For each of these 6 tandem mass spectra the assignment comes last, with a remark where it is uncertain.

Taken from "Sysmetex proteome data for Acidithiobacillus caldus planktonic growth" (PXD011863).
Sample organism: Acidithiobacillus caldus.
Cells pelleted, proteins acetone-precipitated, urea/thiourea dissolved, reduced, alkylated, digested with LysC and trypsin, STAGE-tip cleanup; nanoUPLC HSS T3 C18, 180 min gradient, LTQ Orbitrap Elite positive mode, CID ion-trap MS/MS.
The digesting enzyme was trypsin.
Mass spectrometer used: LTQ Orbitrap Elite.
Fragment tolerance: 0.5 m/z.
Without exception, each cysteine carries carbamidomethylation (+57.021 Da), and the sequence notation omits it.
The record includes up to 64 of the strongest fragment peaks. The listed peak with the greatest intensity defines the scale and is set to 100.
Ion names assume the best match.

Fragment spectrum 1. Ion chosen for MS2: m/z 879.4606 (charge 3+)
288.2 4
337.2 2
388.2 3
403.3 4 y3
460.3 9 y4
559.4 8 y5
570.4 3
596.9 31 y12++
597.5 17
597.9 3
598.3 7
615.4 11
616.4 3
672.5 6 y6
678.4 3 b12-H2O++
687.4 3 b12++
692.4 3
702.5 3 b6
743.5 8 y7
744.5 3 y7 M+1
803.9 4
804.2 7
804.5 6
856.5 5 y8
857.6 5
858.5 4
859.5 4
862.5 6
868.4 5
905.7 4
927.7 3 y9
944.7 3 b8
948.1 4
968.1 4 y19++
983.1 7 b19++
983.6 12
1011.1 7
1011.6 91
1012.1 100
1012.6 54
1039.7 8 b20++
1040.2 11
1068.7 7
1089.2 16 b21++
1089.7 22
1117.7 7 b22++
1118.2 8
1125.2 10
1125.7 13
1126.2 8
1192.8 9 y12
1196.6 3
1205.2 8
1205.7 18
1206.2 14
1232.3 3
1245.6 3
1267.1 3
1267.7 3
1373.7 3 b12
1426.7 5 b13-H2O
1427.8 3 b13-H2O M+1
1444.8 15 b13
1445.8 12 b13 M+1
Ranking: {"LSSLDWLEDGQEAPPAALALVGDLR": "confident"}
Protein: Valine--tRNA ligase (valS, A0A1E7YPK0)

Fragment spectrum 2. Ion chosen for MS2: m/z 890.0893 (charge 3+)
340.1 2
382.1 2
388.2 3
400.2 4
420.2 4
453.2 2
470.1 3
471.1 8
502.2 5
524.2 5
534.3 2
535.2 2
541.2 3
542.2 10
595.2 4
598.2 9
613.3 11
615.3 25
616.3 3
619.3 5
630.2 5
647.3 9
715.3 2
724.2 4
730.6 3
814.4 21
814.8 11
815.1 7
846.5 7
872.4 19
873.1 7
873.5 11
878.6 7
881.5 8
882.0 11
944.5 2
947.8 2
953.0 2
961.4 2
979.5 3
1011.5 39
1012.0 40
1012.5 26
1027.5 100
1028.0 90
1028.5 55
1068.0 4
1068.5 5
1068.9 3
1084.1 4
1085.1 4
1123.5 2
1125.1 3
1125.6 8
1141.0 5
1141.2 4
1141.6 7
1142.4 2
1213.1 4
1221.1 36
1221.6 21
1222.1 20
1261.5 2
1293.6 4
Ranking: no confident match

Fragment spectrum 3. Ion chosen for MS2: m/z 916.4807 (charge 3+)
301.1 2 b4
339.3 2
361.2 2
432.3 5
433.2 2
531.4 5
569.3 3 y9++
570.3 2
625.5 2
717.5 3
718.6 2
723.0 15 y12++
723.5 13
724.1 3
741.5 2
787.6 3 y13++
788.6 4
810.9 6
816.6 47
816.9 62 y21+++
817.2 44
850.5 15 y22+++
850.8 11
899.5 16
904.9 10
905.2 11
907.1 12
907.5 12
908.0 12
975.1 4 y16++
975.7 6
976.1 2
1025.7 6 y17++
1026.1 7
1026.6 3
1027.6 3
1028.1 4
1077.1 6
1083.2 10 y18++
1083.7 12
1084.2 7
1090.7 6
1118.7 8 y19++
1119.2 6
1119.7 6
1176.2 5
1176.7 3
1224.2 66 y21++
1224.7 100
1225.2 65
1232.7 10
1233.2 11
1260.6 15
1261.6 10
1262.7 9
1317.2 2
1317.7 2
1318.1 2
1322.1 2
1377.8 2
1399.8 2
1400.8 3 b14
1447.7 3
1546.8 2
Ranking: {"AGATPNADTDIFEPLPRPLFALHQR": "fairly confident"}
Protein: Glycolate oxidase subunit GlcE (BAE27_14080, A0A1E7YJB4)

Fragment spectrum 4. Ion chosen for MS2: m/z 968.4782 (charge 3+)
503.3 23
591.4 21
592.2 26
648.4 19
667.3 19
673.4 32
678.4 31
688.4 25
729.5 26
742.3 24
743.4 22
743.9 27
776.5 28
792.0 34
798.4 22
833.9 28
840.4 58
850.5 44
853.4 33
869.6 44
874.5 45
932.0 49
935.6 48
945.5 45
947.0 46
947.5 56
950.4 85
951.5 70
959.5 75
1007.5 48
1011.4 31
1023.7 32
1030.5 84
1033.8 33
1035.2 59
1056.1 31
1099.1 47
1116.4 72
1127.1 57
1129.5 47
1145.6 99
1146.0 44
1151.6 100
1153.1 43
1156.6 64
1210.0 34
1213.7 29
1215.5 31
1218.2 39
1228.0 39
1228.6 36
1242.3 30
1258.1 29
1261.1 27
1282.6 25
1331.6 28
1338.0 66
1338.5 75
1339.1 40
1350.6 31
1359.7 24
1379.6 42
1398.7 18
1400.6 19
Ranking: unidentified

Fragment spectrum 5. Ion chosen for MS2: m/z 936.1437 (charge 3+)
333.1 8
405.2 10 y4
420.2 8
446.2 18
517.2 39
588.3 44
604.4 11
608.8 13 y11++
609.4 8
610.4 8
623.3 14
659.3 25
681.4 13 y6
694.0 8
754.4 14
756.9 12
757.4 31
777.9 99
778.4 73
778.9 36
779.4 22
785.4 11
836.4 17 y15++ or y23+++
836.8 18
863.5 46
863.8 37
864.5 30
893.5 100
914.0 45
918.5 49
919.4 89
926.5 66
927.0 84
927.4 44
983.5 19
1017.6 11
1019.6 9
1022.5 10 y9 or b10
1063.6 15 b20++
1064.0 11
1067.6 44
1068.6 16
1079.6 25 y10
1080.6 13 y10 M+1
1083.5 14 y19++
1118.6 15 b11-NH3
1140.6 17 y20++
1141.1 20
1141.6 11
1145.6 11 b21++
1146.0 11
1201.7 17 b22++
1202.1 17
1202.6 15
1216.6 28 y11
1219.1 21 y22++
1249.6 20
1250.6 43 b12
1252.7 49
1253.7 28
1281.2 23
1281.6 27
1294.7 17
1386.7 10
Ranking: {"AEVAGVDKDHLDIQVHGNQVYISGNK": "fairly confident"}
Protein: Heat-shock protein Hsp20 (BAE27_12030, A0A1E7YSW6)

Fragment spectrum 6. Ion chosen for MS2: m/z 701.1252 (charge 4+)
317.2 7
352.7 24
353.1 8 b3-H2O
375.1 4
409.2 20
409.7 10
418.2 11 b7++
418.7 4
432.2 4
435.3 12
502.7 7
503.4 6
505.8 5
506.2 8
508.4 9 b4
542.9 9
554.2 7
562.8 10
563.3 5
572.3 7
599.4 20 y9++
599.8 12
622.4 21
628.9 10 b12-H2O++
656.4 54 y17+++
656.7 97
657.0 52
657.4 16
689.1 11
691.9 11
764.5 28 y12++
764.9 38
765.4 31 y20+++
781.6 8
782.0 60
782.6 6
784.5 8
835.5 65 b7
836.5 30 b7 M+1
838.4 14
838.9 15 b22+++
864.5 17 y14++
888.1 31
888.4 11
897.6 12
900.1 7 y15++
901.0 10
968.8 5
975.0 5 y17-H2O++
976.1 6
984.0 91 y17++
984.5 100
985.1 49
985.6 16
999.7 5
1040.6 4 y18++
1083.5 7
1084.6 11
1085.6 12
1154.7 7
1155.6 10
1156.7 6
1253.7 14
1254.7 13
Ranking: {"DRVHITIPAASINTDYPLRDQHLR": "fairly confident"}
Protein: Lipid/polyisoprenoid-binding YceI-like domain-containing protein (BAE27_12150, A0A1E7YTI2)